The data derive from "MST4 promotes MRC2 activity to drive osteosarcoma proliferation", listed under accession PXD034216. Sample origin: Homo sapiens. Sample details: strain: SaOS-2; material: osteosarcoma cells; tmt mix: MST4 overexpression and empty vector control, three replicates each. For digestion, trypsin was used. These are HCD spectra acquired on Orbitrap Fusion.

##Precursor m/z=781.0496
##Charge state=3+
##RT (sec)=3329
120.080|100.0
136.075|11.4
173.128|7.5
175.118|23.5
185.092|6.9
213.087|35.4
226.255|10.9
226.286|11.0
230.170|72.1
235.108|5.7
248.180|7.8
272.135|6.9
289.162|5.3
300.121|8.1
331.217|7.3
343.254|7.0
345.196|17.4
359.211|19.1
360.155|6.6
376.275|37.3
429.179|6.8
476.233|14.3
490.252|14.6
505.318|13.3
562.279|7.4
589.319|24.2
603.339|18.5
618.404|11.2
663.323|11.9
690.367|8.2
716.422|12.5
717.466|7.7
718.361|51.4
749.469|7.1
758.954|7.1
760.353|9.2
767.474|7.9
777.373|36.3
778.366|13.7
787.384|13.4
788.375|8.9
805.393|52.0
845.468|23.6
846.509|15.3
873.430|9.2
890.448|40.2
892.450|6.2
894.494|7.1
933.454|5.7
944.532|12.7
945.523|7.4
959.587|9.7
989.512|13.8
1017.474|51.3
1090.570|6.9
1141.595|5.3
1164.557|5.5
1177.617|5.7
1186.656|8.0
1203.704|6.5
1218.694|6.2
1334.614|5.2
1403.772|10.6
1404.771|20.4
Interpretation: (+229.16)-DMLESPDFSTVLNTC(+57.02)LNR
ID confidence: 0.99
Theoretical neutral mass: 2340.1293 Da; Precursor mass error: -1.0 ppm; Share of listed intensity explained: 61%; Bond coverage: 15 of 17; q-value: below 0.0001; Protein: Peroxisomal biogenesis factor 3 (PEX3, P56589); Location: 269-286; Taxon: Homo sapiens; Observed mass: 2340.127 Da; Stretches of unproven order: P6-D7, C15-L16
Marked peaks: immonium F (120.080), y1 (175.118), internal-SP (185.092), internal-PD (213.087), whole tag (230.170), internal-FS (235.108), y2-NH3 (272.135), y2 (289.162), b1 (345.196), internal-PDF (360.155), b2 (476.233), y4 (562.279), b3 (589.319), y5 (663.323), a4 (690.367), b4 (718.361), y6 (777.373), b5-H2O (787.384), b5 (805.393), y7-NH3 (873.430), y7 (890.448), y16²⁺ (933.454), y8 (989.512), b7 (1017.474), y9 (1090.570), b8 (1164.557), b10-H2O (1334.614)